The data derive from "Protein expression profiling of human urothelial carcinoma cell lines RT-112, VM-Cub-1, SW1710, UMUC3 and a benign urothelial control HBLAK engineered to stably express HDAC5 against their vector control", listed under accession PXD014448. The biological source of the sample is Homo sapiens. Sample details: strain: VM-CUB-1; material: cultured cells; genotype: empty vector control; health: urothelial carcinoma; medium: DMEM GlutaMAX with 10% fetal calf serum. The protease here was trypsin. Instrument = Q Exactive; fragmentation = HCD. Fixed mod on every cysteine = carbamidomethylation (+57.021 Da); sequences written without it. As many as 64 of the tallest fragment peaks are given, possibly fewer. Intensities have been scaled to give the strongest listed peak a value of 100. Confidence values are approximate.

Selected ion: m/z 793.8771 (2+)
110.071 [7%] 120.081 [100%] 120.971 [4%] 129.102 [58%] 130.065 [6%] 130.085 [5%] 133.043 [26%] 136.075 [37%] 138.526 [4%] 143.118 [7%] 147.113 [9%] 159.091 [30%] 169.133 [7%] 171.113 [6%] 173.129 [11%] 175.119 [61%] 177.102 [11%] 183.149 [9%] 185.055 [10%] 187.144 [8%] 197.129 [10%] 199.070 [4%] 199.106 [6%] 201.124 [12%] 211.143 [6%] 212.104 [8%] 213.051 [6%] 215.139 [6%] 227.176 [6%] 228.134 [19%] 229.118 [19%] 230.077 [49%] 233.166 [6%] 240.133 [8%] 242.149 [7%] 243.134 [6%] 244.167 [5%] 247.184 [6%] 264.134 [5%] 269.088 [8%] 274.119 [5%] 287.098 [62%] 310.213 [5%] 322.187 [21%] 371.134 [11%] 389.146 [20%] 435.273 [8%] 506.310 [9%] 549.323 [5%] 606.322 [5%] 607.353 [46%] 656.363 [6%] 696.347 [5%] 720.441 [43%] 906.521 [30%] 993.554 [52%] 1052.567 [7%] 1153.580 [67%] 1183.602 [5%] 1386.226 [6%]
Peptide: DNGFCSWLTAIFR
Chance of being right: 99%
Alternative assignments: none
Modifications: only the fixed ones
Formula: C72H103N19O20S
Bonds covered: 11 of 12
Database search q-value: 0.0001
Protein's organism: Homo sapiens
Neutral mass: 1585.740 Da
Marked peaks:
120.08: immonium F
133.04: immonium C(cam)
159.09: immonium W
175.12: y1
187.14: internal LT-CO
197.13: internal LT-H2O
213.05: b2-NH3
215.14: internal LT
230.08: b2
269.09: b3-H2O
274.12: internal SW
287.10: b3
322.19: y2
435.27: y3
506.31: y4
607.35: y5
720.44: y6
906.52: y7
993.55: y8
1153.58: y9